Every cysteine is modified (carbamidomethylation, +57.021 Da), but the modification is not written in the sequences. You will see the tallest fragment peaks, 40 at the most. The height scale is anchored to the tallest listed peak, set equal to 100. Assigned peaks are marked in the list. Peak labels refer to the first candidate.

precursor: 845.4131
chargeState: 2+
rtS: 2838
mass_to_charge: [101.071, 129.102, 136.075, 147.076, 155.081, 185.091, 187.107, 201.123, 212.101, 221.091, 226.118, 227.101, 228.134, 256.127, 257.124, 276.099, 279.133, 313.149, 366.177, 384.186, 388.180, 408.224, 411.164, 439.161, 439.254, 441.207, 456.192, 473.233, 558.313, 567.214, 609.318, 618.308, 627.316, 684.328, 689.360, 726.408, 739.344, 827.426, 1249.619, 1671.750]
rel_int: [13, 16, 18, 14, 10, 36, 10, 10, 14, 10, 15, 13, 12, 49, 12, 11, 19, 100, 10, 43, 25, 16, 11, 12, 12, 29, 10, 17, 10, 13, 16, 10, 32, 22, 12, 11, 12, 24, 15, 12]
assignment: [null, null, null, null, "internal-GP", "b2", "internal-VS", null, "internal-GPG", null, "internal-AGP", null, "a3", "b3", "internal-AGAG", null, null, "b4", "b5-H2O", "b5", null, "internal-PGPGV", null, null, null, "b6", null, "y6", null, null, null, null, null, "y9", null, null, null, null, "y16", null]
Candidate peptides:
  (+42.01)-AAAGAGPGPGVSAGPGPGAAAS 90%
Modifications: acetylation on the N-terminus; Mass error: -0.1 ppm; Explained intensity: 54%; Protein's organism: Mus musculus

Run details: Source species: Mus musculus. Note that the peptides were measured with no protease digestion. Instrument for these spectra: Q Exactive.